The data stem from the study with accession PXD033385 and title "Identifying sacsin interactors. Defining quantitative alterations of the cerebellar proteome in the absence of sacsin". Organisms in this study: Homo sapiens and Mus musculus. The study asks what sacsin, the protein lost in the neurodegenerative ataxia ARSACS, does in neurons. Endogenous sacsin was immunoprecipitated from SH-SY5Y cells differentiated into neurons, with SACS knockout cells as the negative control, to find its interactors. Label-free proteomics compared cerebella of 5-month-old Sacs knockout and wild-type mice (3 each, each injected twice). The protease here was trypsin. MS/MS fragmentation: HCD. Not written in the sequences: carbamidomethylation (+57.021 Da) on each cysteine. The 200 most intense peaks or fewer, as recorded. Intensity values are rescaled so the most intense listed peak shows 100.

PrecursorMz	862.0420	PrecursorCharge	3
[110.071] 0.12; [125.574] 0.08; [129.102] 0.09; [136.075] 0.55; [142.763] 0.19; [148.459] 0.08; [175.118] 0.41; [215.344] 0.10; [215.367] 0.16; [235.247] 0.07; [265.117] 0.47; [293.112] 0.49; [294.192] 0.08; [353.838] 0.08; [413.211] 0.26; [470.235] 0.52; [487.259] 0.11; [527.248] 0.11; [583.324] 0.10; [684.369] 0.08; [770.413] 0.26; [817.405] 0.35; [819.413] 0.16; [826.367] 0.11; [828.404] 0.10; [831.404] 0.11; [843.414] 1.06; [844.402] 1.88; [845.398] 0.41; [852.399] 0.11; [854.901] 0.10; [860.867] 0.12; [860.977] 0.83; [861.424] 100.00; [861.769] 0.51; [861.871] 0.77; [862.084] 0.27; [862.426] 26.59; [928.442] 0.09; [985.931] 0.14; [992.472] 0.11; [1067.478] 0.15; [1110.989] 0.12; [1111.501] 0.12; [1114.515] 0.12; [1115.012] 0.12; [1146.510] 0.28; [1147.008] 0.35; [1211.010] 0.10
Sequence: YEASYDM(+15.99)SDSGKLESLQHHEEL [0.90]
Modified residues: oxidation on M7; Chemical formula: C109H162N28O43S; Monoisotopic mass: 2583.1071 Da; Precursor error: -1.1 ppm; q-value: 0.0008; Stretches of unproven order: S8-E14, S15-H18, H19-L22
Peak assignments:
- H immonium, 110.071
- Y immonium, 136.075
- a2, 265.117
- b2, 293.112
- y4, 527.248
- y15^2+, 854.901
- y16^2+, 928.442
- y17^2+, 985.931
- y8, 992.472
- y18^2+, 1067.478
- y19^2+, 1110.989
- y20^2+, 1146.510
- y20^2+ isotope, 1147.008
- y21^2+, 1211.010